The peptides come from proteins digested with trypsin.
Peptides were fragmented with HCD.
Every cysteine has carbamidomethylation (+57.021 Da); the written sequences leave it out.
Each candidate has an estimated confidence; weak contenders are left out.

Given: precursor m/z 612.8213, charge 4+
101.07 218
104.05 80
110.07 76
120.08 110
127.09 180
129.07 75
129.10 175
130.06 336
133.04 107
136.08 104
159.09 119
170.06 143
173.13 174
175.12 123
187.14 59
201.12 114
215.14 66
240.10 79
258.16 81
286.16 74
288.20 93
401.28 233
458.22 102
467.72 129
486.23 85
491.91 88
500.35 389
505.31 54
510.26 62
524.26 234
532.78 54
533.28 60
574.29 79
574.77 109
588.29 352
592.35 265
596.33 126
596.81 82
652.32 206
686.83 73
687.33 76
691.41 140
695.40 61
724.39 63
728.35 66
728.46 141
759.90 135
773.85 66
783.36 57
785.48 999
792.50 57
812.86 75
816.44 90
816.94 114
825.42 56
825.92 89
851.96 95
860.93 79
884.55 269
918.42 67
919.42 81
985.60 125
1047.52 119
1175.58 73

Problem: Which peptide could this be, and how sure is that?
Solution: KTYFAHDALQQCTVGDIVLLR (99%)

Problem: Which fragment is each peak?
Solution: 785.48 -> y(7), 500.35 -> y(4), 588.29 -> b(10)++, 884.55 -> y(8), 524.26 -> b(9)++, 401.28 -> y(3), 101.07 -> Q immonium, 652.32 -> b(11)++, 173.13 -> int(TV-CO), 728.46 -> y(6), 467.72 -> b(8)++, 985.60 -> y(9), 175.12 -> y(1), 1047.52 -> b(9), 201.12 -> int(TV), 120.08 -> F immonium, 133.04 -> C(cam) immonium, 136.08 -> Y immonium, 288.20 -> y(2), 110.07 -> H immonium, 1175.58 -> b(10), 918.42 -> b(16)++, 773.85 -> b(13)-H2O++

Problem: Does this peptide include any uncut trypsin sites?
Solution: 1 missed, following K1.